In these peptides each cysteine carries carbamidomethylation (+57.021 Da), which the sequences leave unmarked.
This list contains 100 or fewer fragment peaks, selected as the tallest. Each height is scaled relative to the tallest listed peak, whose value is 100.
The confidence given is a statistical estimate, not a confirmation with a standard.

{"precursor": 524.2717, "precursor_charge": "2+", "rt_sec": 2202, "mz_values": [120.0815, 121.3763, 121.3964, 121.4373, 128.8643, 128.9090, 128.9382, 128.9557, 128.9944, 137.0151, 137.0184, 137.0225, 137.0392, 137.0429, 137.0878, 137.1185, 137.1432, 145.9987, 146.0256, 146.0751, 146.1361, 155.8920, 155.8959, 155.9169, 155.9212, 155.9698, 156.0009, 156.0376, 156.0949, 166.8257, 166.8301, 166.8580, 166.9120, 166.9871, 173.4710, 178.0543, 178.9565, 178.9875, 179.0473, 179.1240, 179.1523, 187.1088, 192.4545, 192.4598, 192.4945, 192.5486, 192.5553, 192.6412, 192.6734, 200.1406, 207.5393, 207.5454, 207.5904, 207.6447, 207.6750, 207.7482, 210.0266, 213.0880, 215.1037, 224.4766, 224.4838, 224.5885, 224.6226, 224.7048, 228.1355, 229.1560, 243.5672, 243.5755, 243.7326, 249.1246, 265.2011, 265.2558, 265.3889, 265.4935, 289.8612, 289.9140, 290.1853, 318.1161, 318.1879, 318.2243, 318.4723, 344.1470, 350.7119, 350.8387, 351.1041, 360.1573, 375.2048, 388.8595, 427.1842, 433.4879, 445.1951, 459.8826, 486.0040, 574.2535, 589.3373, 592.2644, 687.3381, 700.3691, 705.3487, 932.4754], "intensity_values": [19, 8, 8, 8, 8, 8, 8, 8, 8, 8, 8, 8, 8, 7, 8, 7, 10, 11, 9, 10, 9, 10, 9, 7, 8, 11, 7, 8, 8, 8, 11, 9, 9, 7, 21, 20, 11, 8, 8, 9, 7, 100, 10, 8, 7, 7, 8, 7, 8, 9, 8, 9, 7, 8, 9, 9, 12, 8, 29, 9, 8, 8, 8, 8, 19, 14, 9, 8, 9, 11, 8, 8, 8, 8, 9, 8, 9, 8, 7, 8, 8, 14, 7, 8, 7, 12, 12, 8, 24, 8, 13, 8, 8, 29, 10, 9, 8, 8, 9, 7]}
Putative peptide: DVETFLNLP
Reliability: 99%
Modifications: none
Formula: C48H74N10O16
Share of listed intensity explained: 27%
Bond coverage: 7 of 8
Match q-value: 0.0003
Precursor neutral mass: 1046.529 Da
Fragment ions:
a2	187.1088
b5-H2O	574.2535
b2	215.1037
b4-H2O	427.1842
F immonium	120.0815
b3	344.1470
y2	229.1560
b4	445.1951
int. FLN	375.2048
b6	705.3487
b5	592.2644
b6-H2O	687.3381
b8	932.4754

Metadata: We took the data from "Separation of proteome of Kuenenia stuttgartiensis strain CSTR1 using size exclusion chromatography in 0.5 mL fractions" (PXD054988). The sample derives from Candidatus Kuenenia stuttgartensis. Experimental condition: run type: fraction series; strain: CSTR1; material: cell extract; extract: size exclusion fraction F3 (0.5 mL); fraction: F3. Digestion of the proteins employed trypsin. The peptide ions were fragmented by HCD; the mass spectrometer was Orbitrap Fusion.